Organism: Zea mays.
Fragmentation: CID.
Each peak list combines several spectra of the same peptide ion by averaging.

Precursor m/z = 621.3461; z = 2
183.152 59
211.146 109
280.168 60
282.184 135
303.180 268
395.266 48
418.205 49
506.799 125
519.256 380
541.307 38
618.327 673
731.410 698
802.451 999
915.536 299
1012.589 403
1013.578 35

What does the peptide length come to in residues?
13 residues long.

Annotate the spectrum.
183.152 is int(PL-CO), 211.146 is int(PL), 282.184 is int(PLA), 303.180 is y3, 395.266 is int(PLAL), 418.205 is y4, 506.799 is y10++, 519.256 is y5, 541.307 is y11-H2O++, 618.327 is y6, 731.410 is y7, 802.451 is y8, 915.536 is y9, 1012.589 is y10, 1013.578 is y10 13C

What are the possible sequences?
{"AASPLALVTDAGR": "99%"}

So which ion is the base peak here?
Peak at m/z 802.451, assigned y8: the last 8 residues (ALVTDAGR), charge 1+.